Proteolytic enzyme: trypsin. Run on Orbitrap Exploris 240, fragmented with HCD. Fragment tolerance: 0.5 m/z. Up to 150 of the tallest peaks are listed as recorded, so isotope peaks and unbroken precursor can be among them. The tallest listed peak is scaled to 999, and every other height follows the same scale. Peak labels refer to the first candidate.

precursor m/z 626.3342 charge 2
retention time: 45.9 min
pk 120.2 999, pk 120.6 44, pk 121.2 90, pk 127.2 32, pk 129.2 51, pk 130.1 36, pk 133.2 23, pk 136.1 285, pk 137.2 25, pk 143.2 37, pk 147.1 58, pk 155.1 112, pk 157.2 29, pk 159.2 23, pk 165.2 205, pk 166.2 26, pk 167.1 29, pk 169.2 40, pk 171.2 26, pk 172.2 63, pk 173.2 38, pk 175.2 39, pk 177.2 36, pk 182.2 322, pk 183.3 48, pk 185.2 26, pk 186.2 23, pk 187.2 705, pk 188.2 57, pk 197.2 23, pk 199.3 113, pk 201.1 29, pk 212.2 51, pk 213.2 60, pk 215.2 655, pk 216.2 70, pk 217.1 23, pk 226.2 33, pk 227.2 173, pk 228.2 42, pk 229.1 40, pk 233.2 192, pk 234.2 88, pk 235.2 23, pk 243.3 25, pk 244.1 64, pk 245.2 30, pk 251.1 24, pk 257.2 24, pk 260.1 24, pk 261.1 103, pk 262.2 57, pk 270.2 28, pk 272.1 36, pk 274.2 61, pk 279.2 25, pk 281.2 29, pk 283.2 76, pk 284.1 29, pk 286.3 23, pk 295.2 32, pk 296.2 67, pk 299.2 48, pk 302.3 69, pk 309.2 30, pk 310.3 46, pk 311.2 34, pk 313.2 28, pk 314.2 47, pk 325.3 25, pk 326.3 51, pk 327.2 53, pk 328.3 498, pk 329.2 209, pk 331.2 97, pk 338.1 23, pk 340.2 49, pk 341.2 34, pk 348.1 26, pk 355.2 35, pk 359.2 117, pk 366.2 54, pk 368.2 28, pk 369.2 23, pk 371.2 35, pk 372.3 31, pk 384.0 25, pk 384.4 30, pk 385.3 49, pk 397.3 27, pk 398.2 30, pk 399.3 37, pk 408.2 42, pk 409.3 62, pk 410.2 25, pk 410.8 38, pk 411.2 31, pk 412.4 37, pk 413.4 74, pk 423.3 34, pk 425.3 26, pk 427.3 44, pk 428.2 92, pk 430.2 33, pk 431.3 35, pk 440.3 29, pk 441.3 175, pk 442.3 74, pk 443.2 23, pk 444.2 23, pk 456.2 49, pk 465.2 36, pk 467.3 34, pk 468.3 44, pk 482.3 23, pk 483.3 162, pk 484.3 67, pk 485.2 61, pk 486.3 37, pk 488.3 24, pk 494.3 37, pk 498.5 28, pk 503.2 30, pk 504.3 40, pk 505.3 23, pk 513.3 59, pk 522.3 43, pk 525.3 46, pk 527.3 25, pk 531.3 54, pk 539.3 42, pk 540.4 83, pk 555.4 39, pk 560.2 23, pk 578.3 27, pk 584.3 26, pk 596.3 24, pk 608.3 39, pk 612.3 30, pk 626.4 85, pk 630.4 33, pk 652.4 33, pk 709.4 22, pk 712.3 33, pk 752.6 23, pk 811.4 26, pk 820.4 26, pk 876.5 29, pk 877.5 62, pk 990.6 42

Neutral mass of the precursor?
A neutral mass of 1250.654 Da follows from (m/z − 1.00728) × 2.

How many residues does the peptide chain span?
12 residues long.

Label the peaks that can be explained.
182.2	y1
329.2	y2
483.3	y4
811.4	y8
215.2	b2
328.3	b3
441.3	b4
540.4	b5
197.2	b2-H2O
310.3	b3-H2O
423.3	b4-H2O
187.2	a2
413.4	a4
120.2	immonium F
136.1	immonium Y
484.3	y4 13C

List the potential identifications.
TIIIVGDGPGFY, 0.99

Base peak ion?
It is immonium F at m/z 120.2: the immonium ion of phenylalanine.